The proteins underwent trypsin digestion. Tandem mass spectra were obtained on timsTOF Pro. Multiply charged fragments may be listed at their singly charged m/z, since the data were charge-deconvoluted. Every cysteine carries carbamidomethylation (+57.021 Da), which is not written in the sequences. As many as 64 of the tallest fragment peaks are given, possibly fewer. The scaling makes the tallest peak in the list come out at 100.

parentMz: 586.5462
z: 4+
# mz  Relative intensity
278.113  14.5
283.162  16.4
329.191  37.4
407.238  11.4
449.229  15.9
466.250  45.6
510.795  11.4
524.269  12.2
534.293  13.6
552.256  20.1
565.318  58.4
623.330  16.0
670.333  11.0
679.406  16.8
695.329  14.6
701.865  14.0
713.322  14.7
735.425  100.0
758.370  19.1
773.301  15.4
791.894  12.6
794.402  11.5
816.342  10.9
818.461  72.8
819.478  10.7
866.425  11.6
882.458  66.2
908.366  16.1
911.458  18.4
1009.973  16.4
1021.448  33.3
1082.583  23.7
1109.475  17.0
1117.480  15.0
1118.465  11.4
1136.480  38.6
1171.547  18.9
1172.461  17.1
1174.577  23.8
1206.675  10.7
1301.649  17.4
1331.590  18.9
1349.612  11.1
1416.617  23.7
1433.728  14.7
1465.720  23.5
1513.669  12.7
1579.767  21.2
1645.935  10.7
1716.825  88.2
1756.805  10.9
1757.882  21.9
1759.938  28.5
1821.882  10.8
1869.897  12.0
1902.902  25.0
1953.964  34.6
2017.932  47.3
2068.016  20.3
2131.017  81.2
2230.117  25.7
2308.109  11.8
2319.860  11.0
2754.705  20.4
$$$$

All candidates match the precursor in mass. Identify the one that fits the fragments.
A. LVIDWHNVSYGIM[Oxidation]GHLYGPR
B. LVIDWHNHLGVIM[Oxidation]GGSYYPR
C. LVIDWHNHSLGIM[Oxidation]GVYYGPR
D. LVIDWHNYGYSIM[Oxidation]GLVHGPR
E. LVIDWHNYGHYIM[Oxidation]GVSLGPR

The answer is D.

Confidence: confident
Annotation: 735.425 (y7), 1716.825 (y15), 2131.017 (y18), 818.461 (y8-CH4SO), 882.458 (y8), 565.318 (y5), 2017.932 (y17), 466.250 (y4), 329.191 (y3), 1902.902 (y16), 1082.583 (y10), 1465.720 (y13), 1579.767 (y14), 552.256 (int(IDWH)), 1331.590 (b11-NH3), 283.162 (y5^2), 623.330 (y11^2), 449.229 (y4-NH3), 278.113 (int(NY)), 407.238 (int(GLVH))